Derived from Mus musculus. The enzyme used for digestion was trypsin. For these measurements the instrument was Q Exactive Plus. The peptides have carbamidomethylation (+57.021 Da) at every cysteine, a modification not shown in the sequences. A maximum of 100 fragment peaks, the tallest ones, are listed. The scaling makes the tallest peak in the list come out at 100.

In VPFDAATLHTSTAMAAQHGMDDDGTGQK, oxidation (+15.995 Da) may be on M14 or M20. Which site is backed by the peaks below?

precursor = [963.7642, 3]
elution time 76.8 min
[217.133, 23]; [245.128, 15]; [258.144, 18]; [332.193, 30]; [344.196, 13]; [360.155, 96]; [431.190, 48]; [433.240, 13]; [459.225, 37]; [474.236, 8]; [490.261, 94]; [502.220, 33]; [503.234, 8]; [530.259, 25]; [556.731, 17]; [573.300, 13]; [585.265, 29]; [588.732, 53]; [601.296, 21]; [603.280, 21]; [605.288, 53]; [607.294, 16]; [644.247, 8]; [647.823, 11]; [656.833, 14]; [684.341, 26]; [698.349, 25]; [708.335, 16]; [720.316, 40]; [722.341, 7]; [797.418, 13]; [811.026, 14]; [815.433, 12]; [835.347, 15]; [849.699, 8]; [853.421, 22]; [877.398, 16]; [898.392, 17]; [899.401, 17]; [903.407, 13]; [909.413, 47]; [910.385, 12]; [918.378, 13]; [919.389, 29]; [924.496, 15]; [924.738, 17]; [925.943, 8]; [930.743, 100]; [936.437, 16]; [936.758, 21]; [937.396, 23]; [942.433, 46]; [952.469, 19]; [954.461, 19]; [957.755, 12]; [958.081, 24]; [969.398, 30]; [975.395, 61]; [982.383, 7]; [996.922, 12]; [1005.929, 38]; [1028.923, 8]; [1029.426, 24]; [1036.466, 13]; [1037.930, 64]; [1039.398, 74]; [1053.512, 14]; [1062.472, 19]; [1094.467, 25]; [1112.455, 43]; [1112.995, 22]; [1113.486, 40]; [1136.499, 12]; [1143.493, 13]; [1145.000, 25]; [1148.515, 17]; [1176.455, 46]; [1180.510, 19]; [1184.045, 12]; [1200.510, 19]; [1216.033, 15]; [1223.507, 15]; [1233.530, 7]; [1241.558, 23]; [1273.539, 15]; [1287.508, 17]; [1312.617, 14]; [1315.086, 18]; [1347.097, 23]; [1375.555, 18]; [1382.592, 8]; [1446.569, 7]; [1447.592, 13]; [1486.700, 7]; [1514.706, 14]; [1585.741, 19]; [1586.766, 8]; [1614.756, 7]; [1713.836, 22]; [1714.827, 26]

Putting the modification on M20 matches y11²⁺ at 588.732, y10 at 1039.398 and y11 at 1176.455; putting it on M14 does not. The modification is on M20: VPFDAATLHTSTAMAAQHGM[Oxidation]DDDGTGQK.

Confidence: high, 99%
Assigned peaks:
| m/z | ion |
|---|---|
| 332.193 | y3 |
| 433.240 | y4 |
| 490.261 | y5 |
| 605.288 | y6 |
| 720.316 | y7 |
| 835.347 | y8 |
| 982.383 | y9 |
| 1039.398 | y10 |
| 1176.455 | y11 |
| 588.732 | y11²⁺ |
| 1375.555 | y13 |
| 1446.569 | y14 |
| 969.398 | y19²⁺ |
| 1037.930 | y20²⁺ |
| 1094.467 | y21²⁺ |
| 1145.000 | y22²⁺ |
| 1180.510 | y23²⁺ |
| 1216.033 | y24²⁺ |
| 1273.539 | y25²⁺ |
| 1347.097 | y26²⁺ |
| 898.392 | y26³⁺ |
| 930.743 | y27³⁺ |
| 344.196 | b3 |
| 459.225 | b4 |
| 530.259 | b5 |
| 601.296 | b6 |
| 815.433 | b8 |
| 656.833 | b13²⁺ |
| 722.341 | b14²⁺ |
| 1514.706 | b15 |
| 1585.741 | b16 |
| 1713.836 | b17 |
| 925.943 | b18²⁺ |
| 954.461 | b19²⁺ |
| 1200.510 | b23²⁺ |
| 258.144 | y2-NH3 |
| 918.378 | y9-CH4SO |
| 975.395 | y10-CH4SO |
| 1112.455 | y11-CH4SO |
| 556.731 | y11-CH4SO²⁺ |
| 1287.508 | y12-NH3 |
| 644.247 | y12-NH3²⁺ |
| 1382.592 | y14-CH4SO |
| 937.396 | y19-CH4SO²⁺ |
| 1005.929 | y20-CH4SO²⁺ |
| 1028.923 | y20-H2O²⁺ |
| 1029.426 | y20-NH3²⁺ |
| 1062.472 | y21-CH4SO²⁺ |
| 1112.995 | y22-CH4SO²⁺ |
| 1136.499 | y22-NH3²⁺ |
| 1148.515 | y23-CH4SO²⁺ |
| 1315.086 | y26-CH4SO²⁺ |
| 684.341 | b7-H2O |
| 797.418 | b8-H2O |
| 647.823 | b13-H2O²⁺ |
| 573.300 | a6 |
| 942.433 | p-CH4SO³⁺ |
| 957.755 | p-H2O³⁺ |
| 958.081 | p-NH3³⁺ |
| 217.133 | PF-CO internal |
| 245.128 | PF internal |
| 360.155 | PFD internal |
| 431.190 | PFDA internal |
| 603.280 | PFDAAT internal |
| 1714.827 | b17+i |